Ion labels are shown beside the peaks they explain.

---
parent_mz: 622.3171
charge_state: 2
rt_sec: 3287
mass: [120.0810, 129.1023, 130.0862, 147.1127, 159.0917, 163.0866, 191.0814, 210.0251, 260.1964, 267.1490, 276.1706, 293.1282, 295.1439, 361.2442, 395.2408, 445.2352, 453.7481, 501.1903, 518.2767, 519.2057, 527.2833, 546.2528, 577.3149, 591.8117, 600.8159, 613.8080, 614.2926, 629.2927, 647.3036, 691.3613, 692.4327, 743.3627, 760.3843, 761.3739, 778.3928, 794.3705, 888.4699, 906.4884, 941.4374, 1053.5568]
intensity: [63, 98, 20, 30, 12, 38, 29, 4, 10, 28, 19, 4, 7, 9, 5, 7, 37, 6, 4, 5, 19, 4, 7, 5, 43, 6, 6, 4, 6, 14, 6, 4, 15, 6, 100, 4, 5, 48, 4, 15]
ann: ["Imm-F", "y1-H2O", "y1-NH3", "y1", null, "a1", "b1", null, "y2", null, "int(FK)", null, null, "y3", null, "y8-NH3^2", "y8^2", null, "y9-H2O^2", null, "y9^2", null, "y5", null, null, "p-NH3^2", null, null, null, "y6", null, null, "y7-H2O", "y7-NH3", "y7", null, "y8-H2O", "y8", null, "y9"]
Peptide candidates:
* [+43.0058]-FFKSNSETIK	fairly confident
Mods: carbamylation on the N-terminus
Molecular formula: C56H86N14O18
Monoisotopic mass: 1242.6245 Da
Matched intensity: 79%
Residues whose order the peaks leave open: S6-E7

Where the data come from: Digestion was done with trypsin. Instrument used: Q Exactive Plus.